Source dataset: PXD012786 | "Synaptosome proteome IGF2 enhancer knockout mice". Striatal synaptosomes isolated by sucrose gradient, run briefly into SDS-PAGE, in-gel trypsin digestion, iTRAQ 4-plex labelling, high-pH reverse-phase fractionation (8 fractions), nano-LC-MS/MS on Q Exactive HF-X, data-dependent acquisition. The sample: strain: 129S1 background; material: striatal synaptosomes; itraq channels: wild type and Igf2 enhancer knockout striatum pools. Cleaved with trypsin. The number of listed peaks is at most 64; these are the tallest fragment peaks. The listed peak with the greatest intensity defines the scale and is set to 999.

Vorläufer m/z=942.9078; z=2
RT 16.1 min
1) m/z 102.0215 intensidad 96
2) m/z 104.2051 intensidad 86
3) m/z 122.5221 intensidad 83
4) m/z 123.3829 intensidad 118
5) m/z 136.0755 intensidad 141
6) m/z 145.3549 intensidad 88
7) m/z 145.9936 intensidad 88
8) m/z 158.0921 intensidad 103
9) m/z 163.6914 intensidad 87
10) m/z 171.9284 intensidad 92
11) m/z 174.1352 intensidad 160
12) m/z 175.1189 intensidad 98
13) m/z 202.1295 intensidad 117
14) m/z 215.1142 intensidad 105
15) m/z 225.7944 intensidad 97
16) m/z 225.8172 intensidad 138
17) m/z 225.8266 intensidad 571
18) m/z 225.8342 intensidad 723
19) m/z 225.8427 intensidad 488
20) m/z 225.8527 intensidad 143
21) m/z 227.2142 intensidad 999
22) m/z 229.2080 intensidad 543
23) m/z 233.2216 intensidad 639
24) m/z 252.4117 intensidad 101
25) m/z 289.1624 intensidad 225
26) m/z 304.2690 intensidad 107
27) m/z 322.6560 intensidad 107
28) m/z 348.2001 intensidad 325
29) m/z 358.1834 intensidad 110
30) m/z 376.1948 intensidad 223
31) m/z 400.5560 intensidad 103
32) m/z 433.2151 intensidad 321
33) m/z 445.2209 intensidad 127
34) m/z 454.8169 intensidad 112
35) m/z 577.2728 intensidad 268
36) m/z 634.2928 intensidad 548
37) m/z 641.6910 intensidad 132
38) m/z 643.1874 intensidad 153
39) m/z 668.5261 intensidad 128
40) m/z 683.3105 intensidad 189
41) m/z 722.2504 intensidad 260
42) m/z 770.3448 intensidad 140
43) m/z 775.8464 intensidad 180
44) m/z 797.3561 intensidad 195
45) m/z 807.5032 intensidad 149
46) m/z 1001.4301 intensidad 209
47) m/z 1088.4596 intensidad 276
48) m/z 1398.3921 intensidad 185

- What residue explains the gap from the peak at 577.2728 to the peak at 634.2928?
  The distance between the peaks is 57.0200, which fits the residue mass of glycine (G), 57.0215.

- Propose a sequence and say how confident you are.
  1. [iTRAQ4plex]-GSSSGGGYSSGSSSYGSGGR: 0.98

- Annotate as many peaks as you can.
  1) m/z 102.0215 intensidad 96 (?)
2) m/z 104.2051 intensidad 86 (?)
3) m/z 122.5221 intensidad 83 (?)
4) m/z 123.3829 intensidad 118 (?)
5) m/z 136.0755 intensidad 141 (imm(Y))
6) m/z 145.3549 intensidad 88 (?)
7) m/z 145.9936 intensidad 88 (?)
8) m/z 158.0921 intensidad 103 (y(1)-NH3)
9) m/z 163.6914 intensidad 87 (?)
10) m/z 171.9284 intensidad 92 (?)
11) m/z 174.1352 intensidad 160 (a(1))
12) m/z 175.1189 intensidad 98 (y(1))
13) m/z 202.1295 intensidad 117 (b(1))
14) m/z 215.1142 intensidad 105 (y(2)-NH3)
15) m/z 225.7944 intensidad 97 (?)
16) m/z 225.8172 intensidad 138 (?)
17) m/z 225.8266 intensidad 571 (?)
18) m/z 225.8342 intensidad 723 (?)
19) m/z 225.8427 intensidad 488 (?)
20) m/z 225.8527 intensidad 143 (?)
21) m/z 227.2142 intensidad 999 (?)
22) m/z 229.2080 intensidad 543 (?)
23) m/z 233.2216 intensidad 639 (?)
24) m/z 252.4117 intensidad 101 (?)
25) m/z 289.1624 intensidad 225 (b(2))
26) m/z 304.2690 intensidad 107 (?)
27) m/z 322.6560 intensidad 107 (?)
28) m/z 348.2001 intensidad 325 (a(3))
29) m/z 358.1834 intensidad 110 (b(3)-H2O)
30) m/z 376.1948 intensidad 223 (b(3))
31) m/z 400.5560 intensidad 103 (?)
32) m/z 433.2151 intensidad 321 (y(5))
33) m/z 445.2209 intensidad 127 (b(4)-H2O)
34) m/z 454.8169 intensidad 112 (?)
35) m/z 577.2728 intensidad 268 (b(6))
36) m/z 634.2928 intensidad 548 (b(7))
37) m/z 641.6910 intensidad 132 (?)
38) m/z 643.1874 intensidad 153 (?)
39) m/z 668.5261 intensidad 128 (?)
40) m/z 683.3105 intensidad 189 (y(7))
41) m/z 722.2504 intensidad 260 (?)
42) m/z 770.3448 intensidad 140 (y(8))
43) m/z 775.8464 intensidad 180 (?)
44) m/z 797.3561 intensidad 195 (b(8))
45) m/z 807.5032 intensidad 149 (?)
46) m/z 1001.4301 intensidad 209 (y(11))
47) m/z 1088.4596 intensidad 276 (y(12))
48) m/z 1398.3921 intensidad 185 (?)

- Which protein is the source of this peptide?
  Keratin, type II cytoskeletal 2 epidermal (KRT2, P35908, Homo sapiens), residues 525 to 544.

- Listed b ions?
  b1, b2, b3, b6, b7 and b8.